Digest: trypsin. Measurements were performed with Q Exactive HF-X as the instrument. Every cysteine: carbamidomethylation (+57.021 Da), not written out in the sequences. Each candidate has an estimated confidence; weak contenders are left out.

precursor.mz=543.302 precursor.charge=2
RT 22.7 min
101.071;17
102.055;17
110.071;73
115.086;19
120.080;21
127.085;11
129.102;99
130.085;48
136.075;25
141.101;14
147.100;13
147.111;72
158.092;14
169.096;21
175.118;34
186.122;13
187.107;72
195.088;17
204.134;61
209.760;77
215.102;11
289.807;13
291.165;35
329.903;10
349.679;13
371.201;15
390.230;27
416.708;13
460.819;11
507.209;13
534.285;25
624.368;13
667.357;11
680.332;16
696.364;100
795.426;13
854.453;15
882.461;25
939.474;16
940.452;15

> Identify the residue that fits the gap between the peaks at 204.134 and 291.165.
A gap of 87.031 fits serine (S), residue mass 87.032.

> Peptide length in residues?
Length: 10 residues.

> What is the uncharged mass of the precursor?
That works out to 1084.589 Da: (m/z − 1.00728) × 2.

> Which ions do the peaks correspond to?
[(696.36, "b6+"), (129.10, "y1-H2O+"), (187.11, "a2+"), (147.11, "y1+"), (204.13, "y2+"), (130.09, "y1-NH3+"), (291.17, "y3+"), (390.23, "y4+"), (882.46, "b8+"), (534.29, "precursor-H2O++"), (939.47, "b9+"), (371.20, "b3+"), (854.45, "y8-NH3+"), (186.12, "y2-H2O+"), (795.43, "b7+"), (215.10, "b2+")]

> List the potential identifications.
{"VDRPLDVSGK": 0.99}